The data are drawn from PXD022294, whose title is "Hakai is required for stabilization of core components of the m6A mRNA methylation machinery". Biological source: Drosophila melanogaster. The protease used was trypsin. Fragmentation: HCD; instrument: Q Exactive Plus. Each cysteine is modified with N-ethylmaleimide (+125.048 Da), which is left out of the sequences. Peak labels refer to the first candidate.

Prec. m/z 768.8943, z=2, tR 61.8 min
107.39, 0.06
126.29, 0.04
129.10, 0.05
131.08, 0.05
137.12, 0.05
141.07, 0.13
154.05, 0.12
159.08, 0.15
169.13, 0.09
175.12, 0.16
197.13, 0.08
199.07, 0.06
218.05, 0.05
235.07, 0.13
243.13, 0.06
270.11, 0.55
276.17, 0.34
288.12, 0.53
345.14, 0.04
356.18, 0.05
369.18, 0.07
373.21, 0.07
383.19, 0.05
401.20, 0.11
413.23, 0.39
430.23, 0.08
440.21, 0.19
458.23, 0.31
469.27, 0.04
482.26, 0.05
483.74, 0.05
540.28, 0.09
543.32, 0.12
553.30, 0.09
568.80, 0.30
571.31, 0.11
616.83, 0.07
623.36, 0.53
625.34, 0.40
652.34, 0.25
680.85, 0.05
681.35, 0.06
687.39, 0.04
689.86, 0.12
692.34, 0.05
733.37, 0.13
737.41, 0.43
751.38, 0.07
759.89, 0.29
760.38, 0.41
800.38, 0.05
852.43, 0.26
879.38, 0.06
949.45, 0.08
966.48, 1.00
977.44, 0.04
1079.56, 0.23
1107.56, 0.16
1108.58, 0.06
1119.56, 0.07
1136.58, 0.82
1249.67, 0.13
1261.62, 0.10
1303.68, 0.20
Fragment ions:
175.12 y1
276.17 y2
413.23 y3
623.36 y5
737.41 y6
852.43 y7
966.48 y8
483.74 y8^2
1079.56 y9
540.28 y9^2
1136.58 y10
568.80 y10^2
1249.67 y11
625.34 y11^2
689.86 y12^2
733.37 y13^2
159.08 b2
288.12 b3
401.20 b4
458.23 b5
571.31 b6
800.38 b8
1261.62 b12
949.45 y8-NH3
1119.56 y10-NH3
616.83 y11-NH3^2
680.85 y12-H2O^2
681.35 y12-NH3^2
141.07 b2-H2O
270.11 b3-H2O
383.19 b4-H2O
440.21 b5-H2O
553.30 b6-H2O
131.08 a2
373.21 a4
430.23 a5
543.32 a6
759.89 precursor-H2O^2
760.38 precursor-NH3^2
243.13 internal EL
Peptide call: ASELGINDNPIHTR - almost certain
Modified residues: none
Monoisotopic mass: 1535.7692 Da
Share of listed intensity explained: 83%
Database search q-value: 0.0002
Source protein: 60S ribosomal export protein NMD3 (Nmd3, Q9UB80)
Location: 361-374
Organism: Drosophila melanogaster
Measured neutral mass: 1535.774 Da